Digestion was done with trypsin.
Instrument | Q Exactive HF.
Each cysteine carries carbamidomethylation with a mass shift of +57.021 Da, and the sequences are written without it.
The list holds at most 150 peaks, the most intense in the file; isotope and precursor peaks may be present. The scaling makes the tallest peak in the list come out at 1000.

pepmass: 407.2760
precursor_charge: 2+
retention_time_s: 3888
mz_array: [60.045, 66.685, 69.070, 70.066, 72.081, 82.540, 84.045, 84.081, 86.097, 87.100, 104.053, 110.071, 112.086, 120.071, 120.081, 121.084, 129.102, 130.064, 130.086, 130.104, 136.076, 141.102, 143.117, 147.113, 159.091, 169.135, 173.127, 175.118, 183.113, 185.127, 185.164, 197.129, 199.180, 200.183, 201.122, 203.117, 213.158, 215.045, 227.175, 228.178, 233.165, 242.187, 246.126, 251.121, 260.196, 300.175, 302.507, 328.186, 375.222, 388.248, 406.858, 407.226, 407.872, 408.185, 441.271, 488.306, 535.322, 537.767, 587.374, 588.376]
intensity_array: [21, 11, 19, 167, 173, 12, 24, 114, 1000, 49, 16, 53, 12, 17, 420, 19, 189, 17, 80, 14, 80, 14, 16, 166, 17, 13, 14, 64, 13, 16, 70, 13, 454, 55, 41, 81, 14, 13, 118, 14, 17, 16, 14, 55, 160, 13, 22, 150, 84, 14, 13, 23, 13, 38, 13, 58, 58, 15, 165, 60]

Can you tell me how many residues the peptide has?
It contains 7 residues.

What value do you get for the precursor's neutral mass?
Neutral mass = 2 × (m/z − 1.00728) = 812.537 Da.

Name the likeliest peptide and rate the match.
LIVIDLK
Estimated confidence: 95%
Alternatives: none

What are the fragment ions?
imm V 72.081
imm K-NH3 84.081
imm L/I 86.097
imm L/I M+1 87.100
y1-H2O 129.102
y1-NH3 130.086
y1-H2O M+1 130.104
y1 147.113
IV-CO internal 185.164
a2 199.180
a2 M+1 200.183
IV internal 213.158
b2 227.175
b2 M+1 228.178
y2-H2O 242.187
y2 260.196
VID internal 328.186
y3 375.222
IVID internal 441.271
y4 488.306
y5 587.374
y5 M+1 588.376

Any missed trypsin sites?
Zero missed sites.

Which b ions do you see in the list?
b2.